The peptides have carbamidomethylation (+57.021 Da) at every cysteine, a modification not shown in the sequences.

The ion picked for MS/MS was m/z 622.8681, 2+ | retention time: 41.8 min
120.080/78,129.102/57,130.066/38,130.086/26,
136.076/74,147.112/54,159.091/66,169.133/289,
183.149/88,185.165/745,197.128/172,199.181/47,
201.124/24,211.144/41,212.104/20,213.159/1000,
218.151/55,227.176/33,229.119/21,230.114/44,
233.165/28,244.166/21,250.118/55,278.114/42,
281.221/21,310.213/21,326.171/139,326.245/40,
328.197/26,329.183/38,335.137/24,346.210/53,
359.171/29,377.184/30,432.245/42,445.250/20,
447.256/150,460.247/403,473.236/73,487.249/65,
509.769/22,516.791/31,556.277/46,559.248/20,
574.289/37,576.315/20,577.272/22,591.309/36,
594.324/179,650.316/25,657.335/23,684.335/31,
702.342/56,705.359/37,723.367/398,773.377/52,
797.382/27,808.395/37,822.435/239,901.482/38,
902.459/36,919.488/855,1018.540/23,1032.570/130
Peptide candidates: {"VLLPVEFTQAK": "99%"}
Mods: none; Formula: C59H97N13O16; Theoretical neutral mass: 1243.7176 Da; Precursor mass error: +3.2 ppm; Matched intensity: 87%; Bond coverage: 9 of 10; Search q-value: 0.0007
Fragment ions: 120.08: immonium F | 129.10: y1-H2O | 130.09: y1-NH3 | 147.11: y1 | 169.13: int PV-CO | 183.15: int LP-CO | 185.17: a2 | 197.13: int PV | 199.18: int LL-CO | 201.12: y2-NH3 | 211.14: int LP | 212.10: int TQ-H2O | 213.16: b2 | 218.15: y2 | 227.18: int LL | 229.12: int VE | 230.11: int TQ | 310.21: int LPV | 326.17: int PVE | 326.25: b3 | 328.20: y3-H2O | 329.18: y3-NH3 | 346.21: y3 | 359.17: int FTQ-H2O | 377.18: int FTQ | 447.26: y4 | 460.25: y8++ | 473.24: int PVEF | 516.79: y9++ | 574.29: int PVEFT | 576.32: y5-H2O | 594.32: y5 | 702.34: int PVEFTQ | 705.36: y6-H2O | 723.37: y6 | 822.44: y7 | 901.48: y8-H2O | 902.46: y8-NH3 | 919.49: y8 | 1032.57: y9

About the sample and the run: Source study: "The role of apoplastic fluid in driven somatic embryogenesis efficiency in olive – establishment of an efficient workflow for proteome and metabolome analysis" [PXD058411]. Taxon: Olea europaea subsp. europaea. Conditioned medium centrifuged, filtered (0.45/0.22 µm), lyophilized, TCA/acetone precipitated (or loaded directly), S-Trap trypsin digestion, C18 StageTip cleanup; nanoLC on 50 cm C18, 90 min gradient, Orbitrap Exploris 240 positive DDA top20 HCD. The proteins underwent trypsin digestion. What were the spectra measured on? Orbitrap Exploris 240.